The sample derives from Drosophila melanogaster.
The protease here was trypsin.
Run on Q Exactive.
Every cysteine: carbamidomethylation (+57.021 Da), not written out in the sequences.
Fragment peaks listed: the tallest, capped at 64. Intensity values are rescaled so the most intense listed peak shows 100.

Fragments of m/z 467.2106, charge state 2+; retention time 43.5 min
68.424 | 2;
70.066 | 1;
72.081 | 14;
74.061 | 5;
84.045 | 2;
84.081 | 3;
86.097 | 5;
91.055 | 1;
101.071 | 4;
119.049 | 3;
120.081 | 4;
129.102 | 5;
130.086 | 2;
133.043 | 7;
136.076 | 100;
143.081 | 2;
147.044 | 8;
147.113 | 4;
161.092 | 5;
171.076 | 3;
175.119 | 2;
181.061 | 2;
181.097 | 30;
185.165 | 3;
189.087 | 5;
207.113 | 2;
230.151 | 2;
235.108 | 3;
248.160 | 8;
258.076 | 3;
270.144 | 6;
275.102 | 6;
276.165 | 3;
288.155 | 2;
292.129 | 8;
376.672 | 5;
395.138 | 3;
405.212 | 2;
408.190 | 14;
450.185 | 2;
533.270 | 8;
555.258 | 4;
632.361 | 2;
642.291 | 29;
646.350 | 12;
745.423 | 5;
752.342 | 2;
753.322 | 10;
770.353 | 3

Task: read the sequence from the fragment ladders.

Precursor (2+) at m/z 467.2106: neutral mass 932.407 Da.

Starting from water plus a proton (19.018), the y series reads from the C-terminus:
y1 147.113: +128.095 = K
y2 248.160: +101.047 = T
y3 408.190: +160.030 = C(+57.02)
y4 555.258: +147.068 = F
y5 642.291: +87.033 = S
y6 770.353: +128.062 = Q
What remains between the final y ion and the whole peptide (MH+)? 163.06 = Y

It matches YQSFCTK, which is 932.406 Da by calculation.

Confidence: 99%
Assigned peaks: 74.061 is Imm-T, 84.045 is Imm-Q-NH3, 84.081 is Imm-K-NH3, 101.071 is Imm-Q, 120.081 is Imm-F, 129.102 is y1-H2O, 130.086 is y1-NH3, 133.043 is Imm-C(cam), 136.076 is Imm-Y, 147.113 is y1, 207.113 is internal SF-CO, 230.151 is y2-H2O, 235.108 is internal SF, 248.160 is y2, 275.102 is b2-NH3, 292.129 is b2, 376.672 is y6-H2O^2, 395.138 is internal SFC, 408.190 is y3, 555.258 is y4, 642.291 is y5, 752.342 is y6-H2O, 753.322 is y6-NH3, 770.353 is y6